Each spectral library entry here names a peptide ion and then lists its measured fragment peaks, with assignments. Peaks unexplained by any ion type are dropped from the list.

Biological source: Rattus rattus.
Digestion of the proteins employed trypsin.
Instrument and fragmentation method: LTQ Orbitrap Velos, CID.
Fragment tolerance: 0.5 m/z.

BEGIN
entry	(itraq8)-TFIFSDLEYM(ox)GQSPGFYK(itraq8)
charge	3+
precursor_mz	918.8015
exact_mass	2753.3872
# m/z  Int.  Annotation
451.36  0.43  y1
458.39  0.56  y5 2+
501.94  0.24  y6 2+
553.30  0.12  b2
566.22  0.08  y7 2+
614.40  0.72  y2
615.41  0.17  y2 iso1
666.43  0.35  b3
667.57  0.16  b3 iso1
711.13  0.14  b9 2+
749.68  0.22  y10 2+
761.52  0.24  y3
762.57  0.09  y3 iso1
784.66  0.18  b10 2+
813.57  0.37  b4
814.58  0.15  b4 iso1
818.54  0.31  y4
819.62  0.14  y4 iso1
868.16  0.09  b12-H2O 2+
877.14  0.10  b12 2+
1002.65  1.00  y6
1003.62  0.45  y6 iso1
1015.60  0.27  b6
1016.59  0.14  b6 iso1
1071.26  0.13  b16 2+
1128.63  0.34  b7
1129.67  0.21  b7 iso1
1130.62  0.10  y7
1152.77  0.14  b17 2+
1170.65  0.07  y8-NH3
1187.66  0.21  y8
1188.73  0.12  y8 iso1
1257.68  0.94  b8
1258.62  0.59  b8 iso1
1420.70  0.36  b9
1421.70  0.30  b9 iso1
1567.74  0.30  b10
1568.73  0.18  b10 iso1
1624.76  0.08  b11
1625.67  0.08  b11 iso1
1752.78  0.18  b12
1753.83  0.23  b12 iso1
1839.88  0.25  b13
1840.91  0.29  b13 iso1
END
Probability: 0.99

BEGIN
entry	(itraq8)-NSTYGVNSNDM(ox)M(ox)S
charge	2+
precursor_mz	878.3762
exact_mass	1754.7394
# m/z  Int.  Annotation
253.14  0.05  y2
400.17  0.05  y3
419.38  0.17  b1
589.53  0.06  b3-H2O
607.36  0.02  b3
629.42  0.12  y5
716.45  0.16  y6
753.47  0.14  b4-NH3
770.54  0.31  b4
771.36  0.09  b4 iso1
812.46  0.06  y7-H2O
813.45  0.07  y7-NH3
827.70  0.03  b5
830.31  0.89  y7
926.61  1.00  b6
927.55  0.13  b6 iso1
969.53  0.13  y9-NH3
986.57  0.13  y9
987.40  0.05  y9 iso1
1040.57  0.19  b7
1110.71  0.03  b8-NH3
1127.99  0.23  b8
1131.56  0.05  y10-H2O
1241.83  0.12  b9
1250.67  0.04  y11
1320.70  0.05  y12-NH3
1338.67  0.08  b10-H2O
1339.66  0.08  b10-NH3
END
Probability: 0.99

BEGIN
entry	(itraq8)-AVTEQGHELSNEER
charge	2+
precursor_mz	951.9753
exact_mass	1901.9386
# m/z  Int.  Annotation
304.14  0.23  y2
348.32  0.09  a1
376.30  1.00  b1
447.35  0.13  a2
475.32  0.54  b2
558.43  0.11  b3-H2O
576.46  0.23  b3
634.31  0.39  y5
635.39  0.09  y5 iso1
687.45  0.20  b4-H2O
705.46  0.40  b4
706.58  0.11  b4 iso1
747.42  0.79  y6
748.61  0.14  y6 iso1
833.67  0.39  b5
834.51  0.11  b5 iso1
876.53  0.41  y7
877.56  0.17  y7 iso1
890.58  0.26  b6
1013.66  0.35  y8
1027.72  0.26  b7
1070.59  0.66  y9
1071.55  0.29  y9 iso1
1156.61  0.50  b8
1157.72  0.15  b8 iso1
1181.58  0.38  y10-NH3
1182.64  0.35  y10-NH3 iso1
1198.58  0.62  y10
1199.64  0.14  y10 iso1
1269.72  0.25  b9
1270.82  0.10  b9 iso1
1309.59  0.10  y11-H2O
1327.61  0.47  y11
1328.66  0.15  y11 iso1
1339.71  0.10  b10-NH3
1428.71  0.96  y12
1429.63  0.70  y12 iso1
1470.77  0.11  b11
1527.73  0.90  y13
1528.70  0.52  y13 iso1
1581.77  0.24  b12-H2O
1728.92  0.34  b13
1729.88  0.19  b13 iso1
END
Probability: 0.99

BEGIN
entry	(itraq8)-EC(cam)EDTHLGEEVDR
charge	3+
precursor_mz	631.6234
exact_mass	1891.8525
# m/z  Int.  Annotation
389.33  0.05  y3
434.37  0.09  b1
477.94  0.09  y8 2+
500.30  0.03  y4-H2O
518.31  0.11  y4
528.49  0.29  y9 2+
538.85  0.37  b6 2+
586.06  0.03  y10 2+
595.53  0.10  b7 2+
647.36  0.06  y5
688.60  0.04  b9 2+
704.45  1.00  y6
723.43  0.08  b3
753.07  0.07  b10 2+
817.53  0.52  y7
818.49  0.21  y7 iso1
838.48  0.53  b4
839.47  0.19  b4 iso1
860.19  0.12  b12 2+
921.50  0.13  b5-H2O
922.55  0.05  b5-H2O iso1
939.50  0.26  b5
940.51  0.07  b5 iso1
954.56  0.04  y8
1076.53  0.03  b6
END
Probability: 0.99